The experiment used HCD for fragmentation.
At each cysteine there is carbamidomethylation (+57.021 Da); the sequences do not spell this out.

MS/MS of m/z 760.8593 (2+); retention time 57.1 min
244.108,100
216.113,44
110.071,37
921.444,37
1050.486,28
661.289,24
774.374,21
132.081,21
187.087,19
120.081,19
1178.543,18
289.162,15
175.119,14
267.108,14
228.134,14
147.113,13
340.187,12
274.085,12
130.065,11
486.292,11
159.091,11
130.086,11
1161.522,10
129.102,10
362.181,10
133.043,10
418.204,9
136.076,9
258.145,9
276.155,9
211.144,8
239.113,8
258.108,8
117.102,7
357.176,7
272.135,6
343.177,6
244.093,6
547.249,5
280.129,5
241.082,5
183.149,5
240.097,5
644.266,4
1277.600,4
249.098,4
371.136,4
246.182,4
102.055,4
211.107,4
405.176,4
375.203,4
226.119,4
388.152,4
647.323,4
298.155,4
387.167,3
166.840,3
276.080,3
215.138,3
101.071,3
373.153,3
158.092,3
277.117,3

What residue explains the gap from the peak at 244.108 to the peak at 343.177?
A difference of 99.069 is observed; it matches valine (V), residue mass 99.068.

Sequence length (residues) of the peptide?
The peptide is 12 residues long.

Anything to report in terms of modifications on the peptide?
Nope.

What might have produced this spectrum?
GWVQEFLNEENR
Confidence: very high

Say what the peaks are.
101.07 is Imm-Q, 102.06 is Imm-E, 120.08 is Imm-F, 158.09 is y1-NH3, 159.09 is Imm-W, 175.12 is y1, 216.11 is a2, 228.13 is int(VQ), 240.10 is int(QE-H2O), 244.09 is int(NE), 244.11 is b2, 258.11 is int(QE), 272.14 is y2-NH3, 277.12 is int(EF), 289.16 is y2, 343.18 is b3, 357.18 is int(VQE), 375.20 is int(FLN), 387.17 is int(QEF-H2O), 405.18 is int(QEF), 418.20 is y3, 547.25 is y4, 644.27 is y5-NH3, 661.29 is y5, 774.37 is y6, 921.44 is y7, 1050.49 is y8, 1161.52 is y9-NH3, 1178.54 is y9, 1277.60 is y10

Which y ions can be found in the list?
y1, y2, y3, y4, y5, y6, y7, y8, y9 and y10.

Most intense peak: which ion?
m/z 244.108: b2, the first 2 residues (GW), charge 1+.

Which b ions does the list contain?
b2 and b3.